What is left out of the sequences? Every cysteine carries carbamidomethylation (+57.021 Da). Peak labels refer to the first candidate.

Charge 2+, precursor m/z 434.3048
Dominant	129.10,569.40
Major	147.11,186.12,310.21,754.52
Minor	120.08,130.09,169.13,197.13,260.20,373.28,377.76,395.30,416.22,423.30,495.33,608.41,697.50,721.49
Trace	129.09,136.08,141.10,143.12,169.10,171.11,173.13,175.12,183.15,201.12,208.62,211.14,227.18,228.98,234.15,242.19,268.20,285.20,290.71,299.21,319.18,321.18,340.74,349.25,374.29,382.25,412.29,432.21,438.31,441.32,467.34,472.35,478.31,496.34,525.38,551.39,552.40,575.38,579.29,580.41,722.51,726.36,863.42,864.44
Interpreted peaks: 147.11 [y1 +K], 260.20 [y2 +L], 373.28 [y3 +L], 472.35 [y4 +V], 569.40 [y5 +P], 285.20 [y5(2+)], 697.50 [y6 +K], 349.25 [y6(2+)], 754.52 [y7 +G], 377.76 [y7(2+)], 171.11 [b2 +LG], 299.21 [b3 +K], 495.33 [b5 +PV], 608.41 [b6 +L], 721.49 [b7 +L], 129.10 [y1-18], 130.09 [y1-17], 242.19 [y2-18], 340.74 [y6-17(2+)], 143.12 [a2], 169.13 [int. PV-28], 186.12 [int. GK], 197.13 [int. PV], 227.18 [int. LL], 310.21 [int. PVL], 423.30 [int. PVLL]
Top hit: LGKPVLLK (99%)
Formula: C42H78N10O9
Theoretical neutral mass: 866.5953 Da
Explained intensity: 81%
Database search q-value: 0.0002
Precursor neutral mass: 866.595 Da
Probable second peptide in the scan: KPLVHFYPGSR, charge 3, m/z 434.24; its peaks: 175.12 [y1], 416.22 [y4], 438.31 [b4], 579.29 [y5], 726.36 [y6], 863.42 [y7]

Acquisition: Recorded for this sample: organism: Metallosphaera javensis; material: whole cells; treatment: none (host monoculture). enzyme=trypsin. Instrument used: Orbitrap Exploris 480. Fragmentation used: HCD.